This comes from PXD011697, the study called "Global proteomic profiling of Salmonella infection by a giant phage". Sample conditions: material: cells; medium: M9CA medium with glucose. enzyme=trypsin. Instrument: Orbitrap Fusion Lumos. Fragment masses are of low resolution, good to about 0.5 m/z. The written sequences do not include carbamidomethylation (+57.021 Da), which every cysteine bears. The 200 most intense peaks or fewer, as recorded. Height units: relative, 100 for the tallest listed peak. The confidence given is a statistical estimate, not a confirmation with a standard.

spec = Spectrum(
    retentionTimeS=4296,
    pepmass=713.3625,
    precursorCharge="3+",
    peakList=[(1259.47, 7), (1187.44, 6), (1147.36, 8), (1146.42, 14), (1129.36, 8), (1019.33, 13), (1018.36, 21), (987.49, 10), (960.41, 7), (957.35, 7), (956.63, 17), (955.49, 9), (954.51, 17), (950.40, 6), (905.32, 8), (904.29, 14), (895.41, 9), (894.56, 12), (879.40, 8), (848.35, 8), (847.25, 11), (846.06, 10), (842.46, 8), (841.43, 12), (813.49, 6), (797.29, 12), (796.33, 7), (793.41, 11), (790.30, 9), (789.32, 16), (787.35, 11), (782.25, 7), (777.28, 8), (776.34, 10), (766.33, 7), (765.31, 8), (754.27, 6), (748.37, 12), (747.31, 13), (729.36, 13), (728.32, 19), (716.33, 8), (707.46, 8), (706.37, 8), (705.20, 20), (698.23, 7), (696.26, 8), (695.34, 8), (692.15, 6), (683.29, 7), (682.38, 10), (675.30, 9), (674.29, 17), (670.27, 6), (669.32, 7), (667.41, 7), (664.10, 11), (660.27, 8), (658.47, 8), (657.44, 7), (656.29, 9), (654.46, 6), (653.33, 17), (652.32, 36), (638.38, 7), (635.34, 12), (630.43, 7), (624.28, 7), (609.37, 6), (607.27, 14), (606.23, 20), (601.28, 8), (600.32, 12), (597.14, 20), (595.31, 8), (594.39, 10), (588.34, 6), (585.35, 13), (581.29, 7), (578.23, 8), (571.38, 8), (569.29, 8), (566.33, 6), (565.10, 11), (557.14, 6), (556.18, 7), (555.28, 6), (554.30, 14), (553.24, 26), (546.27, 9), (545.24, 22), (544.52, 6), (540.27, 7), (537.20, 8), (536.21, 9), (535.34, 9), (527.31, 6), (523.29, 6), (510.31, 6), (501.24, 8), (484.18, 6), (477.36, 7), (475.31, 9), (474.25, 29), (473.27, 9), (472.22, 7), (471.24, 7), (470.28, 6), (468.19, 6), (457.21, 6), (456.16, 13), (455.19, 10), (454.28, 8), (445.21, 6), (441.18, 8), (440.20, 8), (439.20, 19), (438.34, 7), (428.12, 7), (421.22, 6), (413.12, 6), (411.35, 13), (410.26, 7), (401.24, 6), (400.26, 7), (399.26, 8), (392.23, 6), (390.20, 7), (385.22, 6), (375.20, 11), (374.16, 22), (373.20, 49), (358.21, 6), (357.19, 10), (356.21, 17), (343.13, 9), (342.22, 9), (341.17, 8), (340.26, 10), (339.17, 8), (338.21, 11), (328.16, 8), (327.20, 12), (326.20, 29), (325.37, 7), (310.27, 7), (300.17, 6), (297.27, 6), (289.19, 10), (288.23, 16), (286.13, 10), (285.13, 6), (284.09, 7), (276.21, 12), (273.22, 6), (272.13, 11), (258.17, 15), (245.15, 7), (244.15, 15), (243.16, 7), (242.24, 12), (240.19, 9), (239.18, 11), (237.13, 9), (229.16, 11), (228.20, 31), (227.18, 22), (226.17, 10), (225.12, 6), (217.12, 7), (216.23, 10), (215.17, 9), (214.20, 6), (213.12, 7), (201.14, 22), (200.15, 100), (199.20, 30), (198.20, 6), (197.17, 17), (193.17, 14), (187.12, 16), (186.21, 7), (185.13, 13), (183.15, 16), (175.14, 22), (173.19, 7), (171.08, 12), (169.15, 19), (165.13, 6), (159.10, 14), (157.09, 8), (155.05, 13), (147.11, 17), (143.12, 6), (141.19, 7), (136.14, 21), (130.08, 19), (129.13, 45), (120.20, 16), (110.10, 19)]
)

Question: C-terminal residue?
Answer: It is arginine (R).

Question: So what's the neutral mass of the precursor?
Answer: By the relation M = (m/z − 1.00728) × 3, M is 2137.066 Da.

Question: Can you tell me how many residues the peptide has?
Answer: Length: 19 residues.

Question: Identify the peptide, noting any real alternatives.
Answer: NIPVELNVLQNDDEATPTR, 99%

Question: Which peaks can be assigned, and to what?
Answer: 175.14 -> y1 +R, 276.21 -> y2 +T, 373.20 -> y3 +P, 474.25 -> y4 +T, 545.24 -> y5 +A, 674.29 -> y6 +E, 789.32 -> y7 +D, 904.29 -> y8 +D, 1018.36 -> y9 +N, 1146.42 -> y10 +Q, 630.43 -> y11 2+ +L, 793.41 -> y14 2+ +LNV, 228.20 -> b2 +NI, 553.24 -> b5 +PVE, 879.40 -> b8 +LNV, 157.09 -> y1-H2O, 258.17 -> y2-H2O, 356.21 -> y3-NH3, 527.31 -> y5-H2O, 656.29 -> y6-H2O, 536.21 -> b5-NH3, 200.15 -> a2, 475.31 -> y4 iso1, 546.27 -> y5 iso1, 790.30 -> y7 iso1, 905.32 -> y8 iso1, 1019.33 -> y9 iso1, 1147.36 -> y10 iso1

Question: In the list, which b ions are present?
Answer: b2, b5 and b8.

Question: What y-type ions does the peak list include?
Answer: y1, y2, y3, y4, y5, y6, y7, y8, y9, y10, y11 and y14.

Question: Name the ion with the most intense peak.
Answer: At m/z 200.15 the ion is a2, which denotes the first 2 residues (NI), charge 1+, minus CO.